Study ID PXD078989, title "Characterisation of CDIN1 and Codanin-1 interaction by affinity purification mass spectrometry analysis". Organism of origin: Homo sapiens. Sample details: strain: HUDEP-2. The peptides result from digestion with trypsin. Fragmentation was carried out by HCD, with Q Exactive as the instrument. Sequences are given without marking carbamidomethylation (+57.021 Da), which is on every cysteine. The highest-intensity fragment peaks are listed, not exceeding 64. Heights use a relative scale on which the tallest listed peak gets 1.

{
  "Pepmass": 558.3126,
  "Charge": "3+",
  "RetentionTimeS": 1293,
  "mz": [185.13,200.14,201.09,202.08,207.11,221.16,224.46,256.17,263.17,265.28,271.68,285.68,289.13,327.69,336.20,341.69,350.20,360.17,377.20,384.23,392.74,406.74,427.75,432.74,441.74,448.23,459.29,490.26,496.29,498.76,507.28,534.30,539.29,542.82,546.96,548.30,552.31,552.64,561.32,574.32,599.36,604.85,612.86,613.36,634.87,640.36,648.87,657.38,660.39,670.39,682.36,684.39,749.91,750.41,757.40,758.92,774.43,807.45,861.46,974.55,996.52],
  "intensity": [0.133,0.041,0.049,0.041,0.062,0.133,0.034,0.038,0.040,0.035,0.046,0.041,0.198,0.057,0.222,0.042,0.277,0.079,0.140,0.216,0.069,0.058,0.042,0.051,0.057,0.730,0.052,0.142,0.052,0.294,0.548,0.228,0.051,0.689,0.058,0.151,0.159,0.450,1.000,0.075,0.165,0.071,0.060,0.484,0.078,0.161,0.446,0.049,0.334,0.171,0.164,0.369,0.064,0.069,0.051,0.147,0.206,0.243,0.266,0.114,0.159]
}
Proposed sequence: RKREELSNVLAAMR
Estimated confidence: almost certain, 99%
Source protein: Large ribosomal subunit protein eL36 (RPL36, Q9Y3U8)
Location: 85-98
Taxon: Homo sapiens
Observed mass: 1671.916 Da
Order not fixed by the main ion series: K2-R3
Explained peaks:
- 561.32: y5
- 448.23: y4
- 507.28: b8²⁺
- 613.36: b10²⁺
- 552.64: parent-NH3³⁺
- 648.87: b11²⁺
- 684.39: b12²⁺
- 660.39: y6
- 498.76: b8-NH3²⁺
- 350.20: b5²⁺
- 861.46: y8
- 774.43: y7
- 289.13: y2-NH3
- 682.36: b5-NH3
- 640.36: b11-NH3²⁺
- 996.52: b8-NH3
- 552.31: parent-H2O³⁺
- 548.30: b9-NH3²⁺
- 758.92: y13²⁺
- 377.20: y3
- 185.13: internal LA
- 221.16: b3²⁺
- 974.55: y9
- 360.17: y3-NH3
- 604.85: b10-NH3²⁺
- 750.41: y13-NH3²⁺
- 749.91: b13²⁺
- 406.74: b6²⁺
- 441.74: b7-NH3²⁺
- 341.69: b5-NH3²⁺
- 202.08: internal SN
- 285.68: b4²⁺
- 256.17: internal LAA